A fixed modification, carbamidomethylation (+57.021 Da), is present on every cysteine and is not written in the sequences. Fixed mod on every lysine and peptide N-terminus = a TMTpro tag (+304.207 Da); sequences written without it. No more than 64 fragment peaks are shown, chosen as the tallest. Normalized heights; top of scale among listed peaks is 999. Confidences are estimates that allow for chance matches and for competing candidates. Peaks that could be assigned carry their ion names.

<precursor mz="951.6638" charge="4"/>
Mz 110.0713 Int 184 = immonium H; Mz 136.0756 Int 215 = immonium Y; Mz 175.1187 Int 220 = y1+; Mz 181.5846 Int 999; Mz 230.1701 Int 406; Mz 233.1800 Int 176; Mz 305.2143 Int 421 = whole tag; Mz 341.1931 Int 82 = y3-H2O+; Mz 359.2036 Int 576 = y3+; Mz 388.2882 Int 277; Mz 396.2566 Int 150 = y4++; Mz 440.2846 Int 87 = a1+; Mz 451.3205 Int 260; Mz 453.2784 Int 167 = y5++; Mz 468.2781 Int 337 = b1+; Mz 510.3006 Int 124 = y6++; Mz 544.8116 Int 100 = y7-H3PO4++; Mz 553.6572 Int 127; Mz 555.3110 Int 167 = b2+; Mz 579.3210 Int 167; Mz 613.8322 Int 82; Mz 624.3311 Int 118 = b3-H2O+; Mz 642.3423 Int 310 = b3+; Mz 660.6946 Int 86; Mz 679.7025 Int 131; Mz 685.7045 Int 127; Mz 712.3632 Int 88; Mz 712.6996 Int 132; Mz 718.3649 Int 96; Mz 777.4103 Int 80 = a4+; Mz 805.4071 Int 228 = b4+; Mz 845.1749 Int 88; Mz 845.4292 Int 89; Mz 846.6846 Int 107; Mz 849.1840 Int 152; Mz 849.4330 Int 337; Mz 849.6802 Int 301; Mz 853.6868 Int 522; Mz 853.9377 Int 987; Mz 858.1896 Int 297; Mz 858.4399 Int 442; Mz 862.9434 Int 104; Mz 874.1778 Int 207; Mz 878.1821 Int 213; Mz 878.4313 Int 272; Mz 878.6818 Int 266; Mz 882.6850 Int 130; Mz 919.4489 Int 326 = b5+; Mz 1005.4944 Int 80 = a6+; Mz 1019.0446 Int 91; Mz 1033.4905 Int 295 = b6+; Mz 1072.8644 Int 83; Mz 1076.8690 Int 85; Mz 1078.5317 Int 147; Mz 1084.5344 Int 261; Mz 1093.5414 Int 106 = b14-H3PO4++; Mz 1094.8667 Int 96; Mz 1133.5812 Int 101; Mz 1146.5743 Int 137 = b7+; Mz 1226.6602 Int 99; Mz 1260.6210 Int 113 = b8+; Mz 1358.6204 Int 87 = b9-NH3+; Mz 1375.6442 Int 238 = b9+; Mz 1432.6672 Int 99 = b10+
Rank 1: YSSYNNLNDGHS[+79.9663]DKS[+79.9663]S[+79.9663]S[+79.9663]NNKPSR - probable
Share of listed intensity explained: 37% | Backbone bonds with an ion: 15 of 22

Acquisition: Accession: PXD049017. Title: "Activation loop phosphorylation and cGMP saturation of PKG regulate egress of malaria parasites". Sample organism: Plasmodium falciparum 3D7. Experimental condition: strain: 3D7; material: schizonts; treatment: compound 2 for 2 h then washout for 15 min; extract: phosphopeptides (SMOAC TiO2 and Fe-NTA), high pH reversed-phase fraction; tmt mix: PKG-GFP control, pkg T695A and pkg T695E lines (rapamycin treated), 3 biological x 2 technical replicates; fraction: 4. The peptides come from proteins digested with trypsin. Run on Orbitrap Eclipse, fragmented with HCD.